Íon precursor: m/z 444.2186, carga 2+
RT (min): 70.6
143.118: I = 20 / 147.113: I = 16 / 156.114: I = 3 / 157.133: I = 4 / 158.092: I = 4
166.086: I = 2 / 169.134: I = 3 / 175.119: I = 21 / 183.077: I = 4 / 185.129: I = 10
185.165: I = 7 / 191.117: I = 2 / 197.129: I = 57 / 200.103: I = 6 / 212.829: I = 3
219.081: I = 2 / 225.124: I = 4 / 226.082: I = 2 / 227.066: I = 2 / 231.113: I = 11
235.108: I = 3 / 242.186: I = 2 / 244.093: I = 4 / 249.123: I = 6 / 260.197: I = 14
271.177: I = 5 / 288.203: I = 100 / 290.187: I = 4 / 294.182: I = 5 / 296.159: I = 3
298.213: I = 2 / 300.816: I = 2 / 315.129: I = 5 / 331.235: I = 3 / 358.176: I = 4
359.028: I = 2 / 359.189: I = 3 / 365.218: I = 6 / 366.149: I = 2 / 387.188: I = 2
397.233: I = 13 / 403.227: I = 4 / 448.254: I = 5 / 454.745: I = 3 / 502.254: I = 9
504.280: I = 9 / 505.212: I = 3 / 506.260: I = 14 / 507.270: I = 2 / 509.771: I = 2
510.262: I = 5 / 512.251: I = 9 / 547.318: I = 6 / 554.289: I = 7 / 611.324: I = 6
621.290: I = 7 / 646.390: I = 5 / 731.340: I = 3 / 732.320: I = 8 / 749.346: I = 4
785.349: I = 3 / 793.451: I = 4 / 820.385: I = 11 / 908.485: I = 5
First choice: EFVM(ox)AFK (confidence 0.90)
Intensity explained: 12%
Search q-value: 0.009
Source protein: Protein disulfide-isomerase A4 (Pdia4, P38659)
Observed mass: 886.423 Da
Order taken from the database: E1-F2
Ions assigned: 147.11 = y1+, 512.25 = y4+, 249.12 = a2+, 365.22 = y3+, 611.32 = y5+, 294.18 = y2+, 448.25 = y4-CH4SO+, 358.18 = b3-H2O+, 505.21 = b4-H2O+

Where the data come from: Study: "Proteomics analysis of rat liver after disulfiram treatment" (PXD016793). Species: Rattus norvegicus. Sample conditions: strain: Sprague-Dawley; material: liver; treatment: disulfiram; dose: 100 mg/kg body weight; medium: standard diet; time: 12 weeks. Digestion of the proteins employed trypsin. Spectra were recorded on Q Exactive using HCD fragmentation.